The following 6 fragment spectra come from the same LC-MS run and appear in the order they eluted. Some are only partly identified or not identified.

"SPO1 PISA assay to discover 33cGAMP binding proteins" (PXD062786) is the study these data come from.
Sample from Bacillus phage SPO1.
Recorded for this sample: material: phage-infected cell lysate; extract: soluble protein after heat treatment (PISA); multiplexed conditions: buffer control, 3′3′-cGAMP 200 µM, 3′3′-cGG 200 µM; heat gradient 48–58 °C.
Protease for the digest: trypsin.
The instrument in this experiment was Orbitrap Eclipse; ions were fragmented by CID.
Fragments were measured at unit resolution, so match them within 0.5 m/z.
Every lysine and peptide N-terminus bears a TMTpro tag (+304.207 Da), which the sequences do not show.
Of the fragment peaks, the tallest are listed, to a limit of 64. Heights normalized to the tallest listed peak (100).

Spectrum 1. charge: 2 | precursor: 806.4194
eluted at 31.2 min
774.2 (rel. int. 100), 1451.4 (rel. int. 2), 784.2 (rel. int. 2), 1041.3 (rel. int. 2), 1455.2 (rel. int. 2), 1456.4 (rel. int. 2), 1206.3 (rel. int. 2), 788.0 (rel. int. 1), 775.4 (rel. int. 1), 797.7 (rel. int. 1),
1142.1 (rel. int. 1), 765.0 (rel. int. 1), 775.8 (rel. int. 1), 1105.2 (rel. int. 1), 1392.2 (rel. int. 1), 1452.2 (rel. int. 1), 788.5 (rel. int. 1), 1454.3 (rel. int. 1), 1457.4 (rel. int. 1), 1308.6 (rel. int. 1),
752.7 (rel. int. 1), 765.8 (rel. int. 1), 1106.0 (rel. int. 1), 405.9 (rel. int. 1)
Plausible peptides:
- TTPM(+15.99)ANASTIER (good)
Mass error: -1.0 ppm
Observed mass: 1610.824 Da
Marked peaks: nothing assigned

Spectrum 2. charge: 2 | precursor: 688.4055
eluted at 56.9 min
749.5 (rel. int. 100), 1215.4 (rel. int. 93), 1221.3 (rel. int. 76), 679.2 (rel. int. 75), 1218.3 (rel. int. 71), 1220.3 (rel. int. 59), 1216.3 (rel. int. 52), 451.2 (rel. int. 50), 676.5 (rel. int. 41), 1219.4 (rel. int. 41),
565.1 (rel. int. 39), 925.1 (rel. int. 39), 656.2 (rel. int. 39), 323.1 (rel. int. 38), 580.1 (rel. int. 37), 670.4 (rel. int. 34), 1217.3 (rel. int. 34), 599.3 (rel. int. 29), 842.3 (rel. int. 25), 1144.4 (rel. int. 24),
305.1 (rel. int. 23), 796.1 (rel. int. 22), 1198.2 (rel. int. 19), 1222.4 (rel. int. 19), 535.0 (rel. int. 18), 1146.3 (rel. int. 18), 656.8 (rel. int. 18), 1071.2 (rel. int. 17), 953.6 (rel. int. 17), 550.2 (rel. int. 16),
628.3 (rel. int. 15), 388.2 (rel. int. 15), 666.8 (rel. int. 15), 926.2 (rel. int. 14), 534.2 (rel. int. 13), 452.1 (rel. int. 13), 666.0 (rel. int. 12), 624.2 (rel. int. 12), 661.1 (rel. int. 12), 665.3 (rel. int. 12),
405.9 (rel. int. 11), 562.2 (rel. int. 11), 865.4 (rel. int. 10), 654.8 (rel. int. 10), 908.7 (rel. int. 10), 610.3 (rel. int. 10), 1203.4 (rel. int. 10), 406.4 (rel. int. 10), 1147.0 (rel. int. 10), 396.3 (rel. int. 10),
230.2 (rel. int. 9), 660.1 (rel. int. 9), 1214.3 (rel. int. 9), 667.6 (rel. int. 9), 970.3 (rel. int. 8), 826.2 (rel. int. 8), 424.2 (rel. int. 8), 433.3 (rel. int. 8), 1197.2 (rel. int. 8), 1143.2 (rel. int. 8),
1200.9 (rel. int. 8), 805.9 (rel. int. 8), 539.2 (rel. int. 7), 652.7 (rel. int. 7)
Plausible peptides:
- YAGTEVK (fair)
- FSGDITK (speculative)
More than one sequence is compatible with the scan.
Observed mass: 1374.796 Da
Marked peaks (best match):
749.5 (rel. int. 100) <?>, 1215.4 (rel. int. 93) <?>, 1221.3 (rel. int. 76) <?>, 679.2 (rel. int. 75) <?>, 1218.3 (rel. int. 71) <?>, 1220.3 (rel. int. 59) <?>, 1216.3 (rel. int. 52) <?>, 451.2 (rel. int. 50) <y_1+>, 676.5 (rel. int. 41) <?>, 1219.4 (rel. int. 41) <?>,
565.1 (rel. int. 39) <?>, 925.1 (rel. int. 39) <b_6+>, 656.2 (rel. int. 39) <?>, 323.1 (rel. int. 38) <?>, 580.1 (rel. int. 37) <?>, 670.4 (rel. int. 34) <?>, 1217.3 (rel. int. 34) <?>, 599.3 (rel. int. 29) <?>, 842.3 (rel. int. 25) <?>, 1144.4 (rel. int. 24) <?>,
305.1 (rel. int. 23) <?>, 796.1 (rel. int. 22) <?>, 1198.2 (rel. int. 19) <?>, 1222.4 (rel. int. 19) <?>, 535.0 (rel. int. 18) <?>, 1146.3 (rel. int. 18) <?>, 656.8 (rel. int. 18) <?>, 1071.2 (rel. int. 17) <?>, 953.6 (rel. int. 17) <?>, 550.2 (rel. int. 16) <y_2+>,
628.3 (rel. int. 15) <?>, 388.2 (rel. int. 15) <?>, 666.8 (rel. int. 15) <?>, 926.2 (rel. int. 14) <b_6+ 13C>, 534.2 (rel. int. 13) <?>, 452.1 (rel. int. 13) <y_1+ 13C>, 666.0 (rel. int. 12) <?>, 624.2 (rel. int. 12) <?>, 661.1 (rel. int. 12) <?>, 665.3 (rel. int. 12) <?>,
405.9 (rel. int. 11) <?>, 562.2 (rel. int. 11) <?>, 865.4 (rel. int. 10) <?>, 654.8 (rel. int. 10) <?>, 908.7 (rel. int. 10) <?>, 610.3 (rel. int. 10) <?>, 1203.4 (rel. int. 10) <?>, 406.4 (rel. int. 10) <?>, 1147.0 (rel. int. 10) <?>, 396.3 (rel. int. 10) <?>,
230.2 (rel. int. 9) <?>, 660.1 (rel. int. 9) <?>, 1214.3 (rel. int. 9) <?>, 667.6 (rel. int. 9) <?>, 970.3 (rel. int. 8) <?>, 826.2 (rel. int. 8) <b_5+>, 424.2 (rel. int. 8) <?>, 433.3 (rel. int. 8) <?>, 1197.2 (rel. int. 8) <?>, 1143.2 (rel. int. 8) <?>,
1200.9 (rel. int. 8) <?>, 805.9 (rel. int. 8) <?>, 539.2 (rel. int. 7) <b_2+>, 652.7 (rel. int. 7) <?>

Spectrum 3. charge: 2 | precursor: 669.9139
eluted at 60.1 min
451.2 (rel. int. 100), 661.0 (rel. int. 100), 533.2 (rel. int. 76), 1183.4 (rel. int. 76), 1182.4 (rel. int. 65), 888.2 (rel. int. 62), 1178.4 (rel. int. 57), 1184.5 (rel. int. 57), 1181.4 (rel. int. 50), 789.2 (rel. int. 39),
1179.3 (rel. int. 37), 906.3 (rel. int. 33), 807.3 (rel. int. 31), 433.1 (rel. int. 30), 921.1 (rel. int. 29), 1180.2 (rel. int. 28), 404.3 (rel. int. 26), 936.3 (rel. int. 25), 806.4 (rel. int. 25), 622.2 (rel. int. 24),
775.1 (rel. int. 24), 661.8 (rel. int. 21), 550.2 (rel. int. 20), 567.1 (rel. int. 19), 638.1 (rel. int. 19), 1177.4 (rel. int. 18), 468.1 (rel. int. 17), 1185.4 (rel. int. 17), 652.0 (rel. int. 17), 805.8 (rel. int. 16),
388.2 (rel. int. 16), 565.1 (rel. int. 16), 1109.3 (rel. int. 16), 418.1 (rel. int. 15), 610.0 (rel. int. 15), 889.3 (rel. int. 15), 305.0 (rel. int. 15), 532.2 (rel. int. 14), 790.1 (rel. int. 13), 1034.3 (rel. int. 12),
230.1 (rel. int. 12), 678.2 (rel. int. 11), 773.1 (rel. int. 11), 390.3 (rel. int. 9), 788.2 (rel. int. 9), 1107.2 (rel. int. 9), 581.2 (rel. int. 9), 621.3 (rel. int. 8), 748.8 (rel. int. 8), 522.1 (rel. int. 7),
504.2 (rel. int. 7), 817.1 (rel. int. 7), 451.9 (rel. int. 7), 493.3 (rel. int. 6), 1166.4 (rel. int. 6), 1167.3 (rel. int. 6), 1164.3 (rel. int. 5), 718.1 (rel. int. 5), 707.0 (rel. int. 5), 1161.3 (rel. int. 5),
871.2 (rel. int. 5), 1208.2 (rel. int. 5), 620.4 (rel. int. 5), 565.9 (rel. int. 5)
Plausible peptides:
- QVGEVAK (fair)
Observed mass: 1337.813 Da
Marked peaks:
451.2 (rel. int. 100) <y_1+>, 661.0 (rel. int. 100) <p-H2O++>, 533.2 (rel. int. 76) <?>, 1183.4 (rel. int. 76) <?>, 1182.4 (rel. int. 65) <?>, 888.2 (rel. int. 62) <?>, 1178.4 (rel. int. 57) <?>, 1184.5 (rel. int. 57) <?>, 1181.4 (rel. int. 50) <?>, 789.2 (rel. int. 39) <?>,
1179.3 (rel. int. 37) <?>, 906.3 (rel. int. 33) <y_6+>, 807.3 (rel. int. 31) <y_5+>, 433.1 (rel. int. 30) <b_1+>, 921.1 (rel. int. 29) <?>, 1180.2 (rel. int. 28) <?>, 404.3 (rel. int. 26) <y_5++>, 936.3 (rel. int. 25) <?>, 806.4 (rel. int. 25) <?>, 622.2 (rel. int. 24) <?>,
775.1 (rel. int. 24) <?>, 661.8 (rel. int. 21) <?>, 550.2 (rel. int. 20) <?>, 567.1 (rel. int. 19) <?>, 638.1 (rel. int. 19) <?>, 1177.4 (rel. int. 18) <?>, 468.1 (rel. int. 17) <?>, 1185.4 (rel. int. 17) <?>, 652.0 (rel. int. 17) <?>, 805.8 (rel. int. 16) <?>,
388.2 (rel. int. 16) <?>, 565.1 (rel. int. 16) <?>, 1109.3 (rel. int. 16) <?>, 418.1 (rel. int. 15) <?>, 610.0 (rel. int. 15) <?>, 889.3 (rel. int. 15) <?>, 305.0 (rel. int. 15) <?>, 532.2 (rel. int. 14) <b_2+>, 790.1 (rel. int. 13) <?>, 1034.3 (rel. int. 12) <?>,
230.1 (rel. int. 12) <?>, 678.2 (rel. int. 11) <?>, 773.1 (rel. int. 11) <?>, 390.3 (rel. int. 9) <?>, 788.2 (rel. int. 9) <?>, 1107.2 (rel. int. 9) <?>, 581.2 (rel. int. 9) <?>, 621.3 (rel. int. 8) <y_3+>, 748.8 (rel. int. 8) <?>, 522.1 (rel. int. 7) <y_2+>,
504.2 (rel. int. 7) <?>, 817.1 (rel. int. 7) <?>, 451.9 (rel. int. 7) <?>, 493.3 (rel. int. 6) <?>, 1166.4 (rel. int. 6) <?>, 1167.3 (rel. int. 6) <?>, 1164.3 (rel. int. 5) <?>, 718.1 (rel. int. 5) <b_4+>, 707.0 (rel. int. 5) <?>, 1161.3 (rel. int. 5) <?>,
871.2 (rel. int. 5) <b_6-NH3+>, 1208.2 (rel. int. 5) <?>, 620.4 (rel. int. 5) <?>, 565.9 (rel. int. 5) <?>

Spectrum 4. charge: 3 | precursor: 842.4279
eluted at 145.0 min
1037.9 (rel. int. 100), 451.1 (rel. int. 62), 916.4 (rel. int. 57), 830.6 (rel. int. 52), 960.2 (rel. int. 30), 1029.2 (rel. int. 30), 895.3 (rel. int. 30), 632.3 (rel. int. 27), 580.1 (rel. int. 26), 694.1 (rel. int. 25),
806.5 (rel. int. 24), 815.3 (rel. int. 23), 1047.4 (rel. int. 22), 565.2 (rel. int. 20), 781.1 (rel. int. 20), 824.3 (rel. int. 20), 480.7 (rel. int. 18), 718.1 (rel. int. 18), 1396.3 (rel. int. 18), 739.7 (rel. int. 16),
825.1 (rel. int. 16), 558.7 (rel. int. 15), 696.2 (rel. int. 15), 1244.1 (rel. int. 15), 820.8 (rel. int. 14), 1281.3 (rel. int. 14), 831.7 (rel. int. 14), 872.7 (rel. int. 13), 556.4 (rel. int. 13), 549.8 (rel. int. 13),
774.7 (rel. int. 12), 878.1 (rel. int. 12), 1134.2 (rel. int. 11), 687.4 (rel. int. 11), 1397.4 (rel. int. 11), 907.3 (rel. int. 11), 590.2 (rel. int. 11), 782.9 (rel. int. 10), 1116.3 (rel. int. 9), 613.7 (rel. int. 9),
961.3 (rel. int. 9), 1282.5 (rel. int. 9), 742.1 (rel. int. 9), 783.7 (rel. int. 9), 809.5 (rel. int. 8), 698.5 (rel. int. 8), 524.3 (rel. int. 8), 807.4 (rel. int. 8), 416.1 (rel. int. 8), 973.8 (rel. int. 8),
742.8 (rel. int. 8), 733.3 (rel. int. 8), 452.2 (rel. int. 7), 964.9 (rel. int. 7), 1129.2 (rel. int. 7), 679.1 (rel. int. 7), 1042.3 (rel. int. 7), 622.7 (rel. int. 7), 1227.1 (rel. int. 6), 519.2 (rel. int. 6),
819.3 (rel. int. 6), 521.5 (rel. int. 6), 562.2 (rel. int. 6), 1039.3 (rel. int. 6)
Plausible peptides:
- TLAQLESSFDSM(+15.99)NSNEK (firm)
Mass error: +0.3 ppm
From protein: Gene 30 protein (30, Q38423)
Organism: Bacillus phage
Observed mass: 2524.262 Da
Marked peaks:
1037.9 (rel. int. 100) <b_16++>, 451.1 (rel. int. 62) <y_1+>, 916.4 (rel. int. 57) <b_14++>, 830.6 (rel. int. 52) <?>, 960.2 (rel. int. 30) <b_6+>, 1029.2 (rel. int. 30) <?>, 895.3 (rel. int. 30) <y_5+>, 632.3 (rel. int. 27) <b_9-H2O++>, 580.1 (rel. int. 26) <y_2+>, 694.1 (rel. int. 25) <y_3+>,
806.5 (rel. int. 24) <?>, 815.3 (rel. int. 23) <?>, 1047.4 (rel. int. 22) <b_7+>, 565.2 (rel. int. 20) <y_7++>, 781.1 (rel. int. 20) <y_4+>, 824.3 (rel. int. 20) <?>, 480.7 (rel. int. 18) <?>, 718.1 (rel. int. 18) <b_4+>, 1396.3 (rel. int. 18) <b_10+>, 739.7 (rel. int. 16) <y_10++>,
825.1 (rel. int. 16) <?>, 558.7 (rel. int. 15) <b_8-H2O++>, 696.2 (rel. int. 15) <y_9++>, 1244.1 (rel. int. 15) <y_8+>, 820.8 (rel. int. 14) <?>, 1281.3 (rel. int. 14) <b_9+>, 831.7 (rel. int. 14) <?>, 872.7 (rel. int. 13) <b_13++>, 556.4 (rel. int. 13) <?>, 549.8 (rel. int. 13) <?>,
774.7 (rel. int. 12) <?>, 878.1 (rel. int. 12) <y_5-NH3+>, 1134.2 (rel. int. 11) <b_8+>, 687.4 (rel. int. 11) <?>, 1397.4 (rel. int. 11) <b_10+ 13C>, 907.3 (rel. int. 11) <b_14-H2O++>, 590.2 (rel. int. 11) <b_3+>, 782.9 (rel. int. 10) <y_11++>, 1116.3 (rel. int. 9) <b_8-H2O+>, 613.7 (rel. int. 9) <?>,
961.3 (rel. int. 9) <b_6+ 13C>, 1282.5 (rel. int. 9) <b_9+ 13C>, 742.1 (rel. int. 9) <b_11++>, 783.7 (rel. int. 9) <?>, 809.5 (rel. int. 8) <?>, 698.5 (rel. int. 8) <b_10++>, 524.3 (rel. int. 8) <?>, 807.4 (rel. int. 8) <?>, 416.1 (rel. int. 8) <b_5++>, 973.8 (rel. int. 8) <?>,
742.8 (rel. int. 8) <?>, 733.3 (rel. int. 8) <b_11-H2O++>, 452.2 (rel. int. 7) <y_1+ 13C>, 964.9 (rel. int. 7) <?>, 1129.2 (rel. int. 7) <y_7+>, 679.1 (rel. int. 7) <?>, 1042.3 (rel. int. 7) <y_6+>, 622.7 (rel. int. 7) <y_8++>, 1227.1 (rel. int. 6) <?>, 519.2 (rel. int. 6) <b_2+>,
819.3 (rel. int. 6) <?>, 521.5 (rel. int. 6) <y_6++>, 562.2 (rel. int. 6) <?>, 1039.3 (rel. int. 6) <?>

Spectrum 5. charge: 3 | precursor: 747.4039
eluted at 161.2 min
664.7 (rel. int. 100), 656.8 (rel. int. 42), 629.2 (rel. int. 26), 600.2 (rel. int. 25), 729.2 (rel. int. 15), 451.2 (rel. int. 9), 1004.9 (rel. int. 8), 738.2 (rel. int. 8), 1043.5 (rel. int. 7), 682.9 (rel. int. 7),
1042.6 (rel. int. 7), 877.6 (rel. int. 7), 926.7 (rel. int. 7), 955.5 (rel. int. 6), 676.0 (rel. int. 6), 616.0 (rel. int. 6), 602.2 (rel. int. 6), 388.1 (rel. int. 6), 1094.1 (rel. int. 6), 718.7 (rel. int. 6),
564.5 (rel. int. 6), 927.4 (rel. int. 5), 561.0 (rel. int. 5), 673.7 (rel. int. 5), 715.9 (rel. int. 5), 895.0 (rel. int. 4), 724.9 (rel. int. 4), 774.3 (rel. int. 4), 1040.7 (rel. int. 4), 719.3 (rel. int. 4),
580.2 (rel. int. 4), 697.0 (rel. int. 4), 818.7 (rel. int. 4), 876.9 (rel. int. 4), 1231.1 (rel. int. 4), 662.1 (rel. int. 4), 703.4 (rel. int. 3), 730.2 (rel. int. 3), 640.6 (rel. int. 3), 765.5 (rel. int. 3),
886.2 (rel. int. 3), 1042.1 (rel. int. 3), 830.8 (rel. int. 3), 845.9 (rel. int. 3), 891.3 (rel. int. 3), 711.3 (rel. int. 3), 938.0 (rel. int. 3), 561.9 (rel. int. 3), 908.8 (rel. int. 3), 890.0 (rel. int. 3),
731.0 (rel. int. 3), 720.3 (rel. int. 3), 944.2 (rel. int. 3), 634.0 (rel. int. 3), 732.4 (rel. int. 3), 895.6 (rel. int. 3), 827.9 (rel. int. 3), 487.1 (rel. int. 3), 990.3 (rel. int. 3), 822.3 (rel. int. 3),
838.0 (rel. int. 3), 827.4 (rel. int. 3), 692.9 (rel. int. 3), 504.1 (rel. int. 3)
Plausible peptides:
- LYQNGQIGEEFAVVGVGR (tentative)
Observed mass: 2239.190 Da
Marked peaks:
664.7 (rel. int. 100) <?>, 656.8 (rel. int. 42) <?>, 629.2 (rel. int. 26) <?>, 600.2 (rel. int. 25) <?>, 729.2 (rel. int. 15) <?>, 451.2 (rel. int. 9) <?>, 1004.9 (rel. int. 8) <b_16++>, 738.2 (rel. int. 8) <?>, 1043.5 (rel. int. 7) <?>, 682.9 (rel. int. 7) <?>,
1042.6 (rel. int. 7) <?>, 877.6 (rel. int. 7) <?>, 926.7 (rel. int. 7) <?>, 955.5 (rel. int. 6) <?>, 676.0 (rel. int. 6) <?>, 616.0 (rel. int. 6) <?>, 602.2 (rel. int. 6) <?>, 388.1 (rel. int. 6) <y_4+>, 1094.1 (rel. int. 6) <?>, 718.7 (rel. int. 6) <?>,
564.5 (rel. int. 6) <?>, 927.4 (rel. int. 5) <?>, 561.0 (rel. int. 5) <?>, 673.7 (rel. int. 5) <?>, 715.9 (rel. int. 5) <?>, 895.0 (rel. int. 4) <?>, 724.9 (rel. int. 4) <?>, 774.3 (rel. int. 4) <?>, 1040.7 (rel. int. 4) <?>, 719.3 (rel. int. 4) <?>,
580.2 (rel. int. 4) <?>, 697.0 (rel. int. 4) <?>, 818.7 (rel. int. 4) <?>, 876.9 (rel. int. 4) <?>, 1231.1 (rel. int. 4) <?>, 662.1 (rel. int. 4) <?>, 703.4 (rel. int. 3) <?>, 730.2 (rel. int. 3) <?>, 640.6 (rel. int. 3) <?>, 765.5 (rel. int. 3) <?>,
886.2 (rel. int. 3) <?>, 1042.1 (rel. int. 3) <?>, 830.8 (rel. int. 3) <?>, 845.9 (rel. int. 3) <?>, 891.3 (rel. int. 3) <?>, 711.3 (rel. int. 3) <?>, 938.0 (rel. int. 3) <?>, 561.9 (rel. int. 3) <?>, 908.8 (rel. int. 3) <?>, 890.0 (rel. int. 3) <?>,
731.0 (rel. int. 3) <?>, 720.3 (rel. int. 3) <?>, 944.2 (rel. int. 3) <?>, 634.0 (rel. int. 3) <?>, 732.4 (rel. int. 3) <?>, 895.6 (rel. int. 3) <?>, 827.9 (rel. int. 3) <?>, 487.1 (rel. int. 3) <?>, 990.3 (rel. int. 3) <?>, 822.3 (rel. int. 3) <?>,
838.0 (rel. int. 3) <?>, 827.4 (rel. int. 3) <?>, 692.9 (rel. int. 3) <?>, 504.1 (rel. int. 3) <?>

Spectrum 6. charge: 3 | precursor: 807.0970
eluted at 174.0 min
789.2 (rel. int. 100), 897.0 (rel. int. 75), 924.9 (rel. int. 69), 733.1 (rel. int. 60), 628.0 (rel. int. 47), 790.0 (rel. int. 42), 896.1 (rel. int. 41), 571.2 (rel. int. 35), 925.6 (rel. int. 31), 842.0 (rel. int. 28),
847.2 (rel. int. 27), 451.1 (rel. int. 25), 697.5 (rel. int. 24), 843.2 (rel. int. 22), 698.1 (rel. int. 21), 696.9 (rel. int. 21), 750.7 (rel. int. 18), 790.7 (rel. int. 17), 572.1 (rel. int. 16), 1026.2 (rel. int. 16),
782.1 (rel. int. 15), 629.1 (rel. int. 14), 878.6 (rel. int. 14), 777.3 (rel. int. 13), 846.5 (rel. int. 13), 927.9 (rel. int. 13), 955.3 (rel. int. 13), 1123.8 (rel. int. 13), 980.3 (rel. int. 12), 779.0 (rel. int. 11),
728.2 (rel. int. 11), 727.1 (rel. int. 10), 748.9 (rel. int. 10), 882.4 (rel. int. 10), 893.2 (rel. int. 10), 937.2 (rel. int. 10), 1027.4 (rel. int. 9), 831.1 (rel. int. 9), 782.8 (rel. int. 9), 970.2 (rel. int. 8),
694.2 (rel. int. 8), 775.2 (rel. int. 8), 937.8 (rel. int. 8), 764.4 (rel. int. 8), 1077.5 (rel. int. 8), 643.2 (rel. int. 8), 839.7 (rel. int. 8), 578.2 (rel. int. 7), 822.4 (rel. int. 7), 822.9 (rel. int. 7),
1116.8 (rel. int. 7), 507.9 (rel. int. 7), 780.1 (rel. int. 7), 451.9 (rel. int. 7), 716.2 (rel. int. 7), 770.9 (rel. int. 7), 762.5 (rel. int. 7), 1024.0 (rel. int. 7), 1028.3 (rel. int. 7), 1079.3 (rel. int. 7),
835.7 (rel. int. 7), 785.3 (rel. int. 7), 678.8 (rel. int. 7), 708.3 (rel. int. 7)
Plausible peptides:
- M(+15.99)EQATVVSQVAIDVGPEGIR (good)
Mass error: -2.4 ppm
From protein: Gp29.3 (29.3, B6V2J3)
Organism: Bacillus phage
Observed mass: 2418.269 Da
Marked peaks:
789.2 (rel. int. 100) <b_12++>, 897.0 (rel. int. 75) <b_14++>, 924.9 (rel. int. 69) <b_15++>, 733.1 (rel. int. 60) <b_11++>, 628.0 (rel. int. 47) <y_6+>, 790.0 (rel. int. 42) <?>, 896.1 (rel. int. 41) <?>, 571.2 (rel. int. 35) <y_5+>, 925.6 (rel. int. 31) <?>, 842.0 (rel. int. 28) <y_8+>,
847.2 (rel. int. 27) <?>, 451.1 (rel. int. 25) <?>, 697.5 (rel. int. 24) <?>, 843.2 (rel. int. 22) <?>, 698.1 (rel. int. 21) <?>, 696.9 (rel. int. 21) <?>, 750.7 (rel. int. 18) <?>, 790.7 (rel. int. 17) <?>, 572.1 (rel. int. 16) <y_5+ 13C>, 1026.2 (rel. int. 16) <y_10+>,
782.1 (rel. int. 15) <?>, 629.1 (rel. int. 14) <y_6+ 13C>, 878.6 (rel. int. 14) <?>, 777.3 (rel. int. 13) <?>, 846.5 (rel. int. 13) <?>, 927.9 (rel. int. 13) <?>, 955.3 (rel. int. 13) <y_9+>, 1123.8 (rel. int. 13) <?>, 980.3 (rel. int. 12) <b_6+>, 779.0 (rel. int. 11) <?>,
728.2 (rel. int. 11) <?>, 727.1 (rel. int. 10) <y_7+>, 748.9 (rel. int. 10) <?>, 882.4 (rel. int. 10) <?>, 893.2 (rel. int. 10) <?>, 937.2 (rel. int. 10) <y_9-H2O+>, 1027.4 (rel. int. 9) <y_10+ 13C>, 831.1 (rel. int. 9) <?>, 782.8 (rel. int. 9) <?>, 970.2 (rel. int. 8) <?>,
694.2 (rel. int. 8) <?>, 775.2 (rel. int. 8) <?>, 937.8 (rel. int. 8) <?>, 764.4 (rel. int. 8) <?>, 1077.5 (rel. int. 8) <?>, 643.2 (rel. int. 8) <?>, 839.7 (rel. int. 8) <?>, 578.2 (rel. int. 7) <?>, 822.4 (rel. int. 7) <?>, 822.9 (rel. int. 7) <?>,
1116.8 (rel. int. 7) <?>, 507.9 (rel. int. 7) <?>, 780.1 (rel. int. 7) <?>, 451.9 (rel. int. 7) <?>, 716.2 (rel. int. 7) <?>, 770.9 (rel. int. 7) <?>, 762.5 (rel. int. 7) <?>, 1024.0 (rel. int. 7) <?>, 1028.3 (rel. int. 7) <?>, 1079.3 (rel. int. 7) <b_7+>,
835.7 (rel. int. 7) <?>, 785.3 (rel. int. 7) <?>, 678.8 (rel. int. 7) <?>, 708.3 (rel. int. 7) <?>